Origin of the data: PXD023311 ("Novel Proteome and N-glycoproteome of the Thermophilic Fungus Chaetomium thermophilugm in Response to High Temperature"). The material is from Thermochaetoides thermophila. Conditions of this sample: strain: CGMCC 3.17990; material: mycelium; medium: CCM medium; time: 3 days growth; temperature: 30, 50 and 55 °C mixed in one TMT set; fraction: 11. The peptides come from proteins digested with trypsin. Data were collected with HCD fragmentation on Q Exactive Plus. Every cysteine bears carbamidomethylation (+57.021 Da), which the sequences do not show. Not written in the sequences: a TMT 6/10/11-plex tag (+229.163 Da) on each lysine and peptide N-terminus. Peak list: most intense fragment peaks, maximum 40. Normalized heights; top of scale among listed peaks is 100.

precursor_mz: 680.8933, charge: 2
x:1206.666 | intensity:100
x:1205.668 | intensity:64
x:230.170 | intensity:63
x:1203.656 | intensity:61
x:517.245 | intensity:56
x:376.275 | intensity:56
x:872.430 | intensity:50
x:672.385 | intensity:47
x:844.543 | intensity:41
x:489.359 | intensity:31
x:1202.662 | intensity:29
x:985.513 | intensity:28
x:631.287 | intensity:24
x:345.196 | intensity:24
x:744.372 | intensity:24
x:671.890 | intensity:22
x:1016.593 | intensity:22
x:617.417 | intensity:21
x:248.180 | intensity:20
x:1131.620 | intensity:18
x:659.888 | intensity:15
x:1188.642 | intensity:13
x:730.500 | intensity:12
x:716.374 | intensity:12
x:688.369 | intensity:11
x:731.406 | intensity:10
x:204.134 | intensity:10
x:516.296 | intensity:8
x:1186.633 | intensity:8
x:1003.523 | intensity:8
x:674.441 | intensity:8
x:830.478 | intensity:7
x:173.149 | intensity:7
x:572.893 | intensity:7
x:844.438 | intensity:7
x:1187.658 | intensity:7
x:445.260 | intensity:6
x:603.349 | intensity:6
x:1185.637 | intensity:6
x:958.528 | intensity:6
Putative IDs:
1. DGDNLQIK - 99%
Formula: C53[13C]8H103N13[15N]2O19 | Monoisotopic mass: 1359.7764 Da | Precursor mass error: -3.2 ppm | Cleavages seen: 6 of 7 | Residues whose order the peaks leave open: G2-D3
What each peak is:
intact tag	230.170
b1	345.196
y1	376.275
y2	489.359
b3	517.245
y3	617.417
b4	631.287
precursor-H2O++	671.890
precursor-NH3++	672.385
a5	716.374
y4	730.500
b5	744.372
a6	844.438
y5	844.543
b6	872.430
b7	985.513
y7	1016.593